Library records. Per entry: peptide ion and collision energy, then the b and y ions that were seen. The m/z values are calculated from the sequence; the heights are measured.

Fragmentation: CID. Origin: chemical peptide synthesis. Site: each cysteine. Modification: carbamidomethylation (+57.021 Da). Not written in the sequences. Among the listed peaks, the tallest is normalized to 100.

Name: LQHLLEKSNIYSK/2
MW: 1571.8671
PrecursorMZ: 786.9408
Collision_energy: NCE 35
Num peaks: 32
234.145 2 y2
242.150 1 b2
356.187 1 y6++
379.209 16 b3
397.208 11 y3
420.235 1 y7++
475.277 2 b8++
492.293 12 b4
510.292 3 y4
532.298 2 b9++
541.298 1 y9++
588.840 4 b10++
597.840 2 y10++
605.377 15 b5
624.335 6 y5
666.370 100 y11++
670.372 7 b11++
711.367 21 y6
713.888 8 b12++
730.399 3 y12++
734.420 22 b6
839.462 24 y7
862.515 7 b7
949.547 3 b8
968.505 27 y8
1063.589 7 b9
1081.589 49 y9
1176.674 17 b10
1194.673 22 y10
1331.732 13 y11
1339.737 13 b11
1426.769 3 b12

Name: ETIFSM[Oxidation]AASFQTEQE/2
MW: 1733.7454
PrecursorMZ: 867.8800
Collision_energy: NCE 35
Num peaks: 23
276.119 48 y2
344.182 18 b3
405.162 17 y3
491.250 15 b4
506.209 84 y4
578.282 9 b5
634.268 81 y5
725.317 32 b6
781.336 100 y6
796.355 69 b7
868.368 2 y7
939.405 44 y8
954.424 60 b9
1010.443 44 y9
1101.492 44 b10
1157.478 16 y10
1229.551 75 b11
1244.510 47 y11
1330.598 48 b12
1391.578 35 y12
1459.641 77 b13
1587.700 6 b14
1605.710 1 y14

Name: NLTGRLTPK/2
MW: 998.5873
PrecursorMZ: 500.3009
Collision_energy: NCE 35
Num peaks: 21
147.113 1 y1
228.134 16 b2
244.166 40 y2
328.198 1 b6++
329.182 4 b3
336.214 1 y6++
345.213 4 y3
378.722 1 b7++
386.203 1 b4
386.737 16 y7++
427.248 3 b8++
443.279 17 y8++
458.297 1 y4
542.305 4 b5
614.398 1 y5
655.389 7 b6
671.420 24 y6
756.436 100 b7
772.468 81 y7
853.489 2 b8
885.552 1 y8

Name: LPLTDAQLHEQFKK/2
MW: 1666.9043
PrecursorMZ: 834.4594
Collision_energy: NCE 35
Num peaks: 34
275.208 4 y2
324.228 4 b3
422.276 6 y3
425.276 3 b4
465.264 1 y7++
495.274 1 b9++
529.293 1 y8++
540.303 21 b5
550.335 11 y4
564.812 5 y9++
611.340 4 b6
622.325 2 y10++
623.825 11 b11++
672.849 15 y11++
679.377 31 y5
697.359 15 b12++
729.391 28 y12++
739.398 13 b7
761.407 56 b13++
777.917 74 y13++
816.436 100 y6
852.483 9 b8
929.520 24 y7
989.541 17 b9
1057.579 11 y8
1118.584 21 b10
1128.616 44 y9
1243.643 16 y10
1246.643 17 b11
1344.691 21 y11
1393.711 18 b12
1457.775 12 y12
1521.806 6 b13
1554.828 1 y13

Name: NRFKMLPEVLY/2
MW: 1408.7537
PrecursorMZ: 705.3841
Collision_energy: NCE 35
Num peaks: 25
271.151 3 b2
295.165 5 y2
339.181 2 b5++
394.234 2 y3
418.220 4 b3
444.250 1 b7++
508.771 8 b8++
523.276 4 y4
546.315 9 b4
558.305 65 b9++
570.312 3 y9++
614.847 100 b10++
620.329 31 y5
648.363 3 y10++
677.355 23 b5
733.413 6 y6
790.439 51 b6
864.454 2 y7
887.492 3 b7
992.549 1 y8
1016.535 8 b8
1115.603 9 b9
1139.617 2 y9
1228.687 1 b10
1295.718 1 y10

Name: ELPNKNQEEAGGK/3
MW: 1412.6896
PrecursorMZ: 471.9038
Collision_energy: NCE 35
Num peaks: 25
147.113 1 y1
166.600 1 y4++
204.134 1 y2
231.121 1 y5++
243.134 9 b2
261.156 3 y3
291.666 1 b5++
295.643 1 y6++
332.193 5 y4
340.187 4 b3
359.672 3 y7++
416.693 10 y8++
454.230 8 b4
461.235 16 y5
477.238 1 b8++
480.741 9 y9++
537.762 10 y10++
582.325 1 b5
586.289 100 y11++
590.278 9 y6
642.831 1 y12++
696.367 1 b6
718.337 1 y7
832.380 1 y8
960.474 1 y9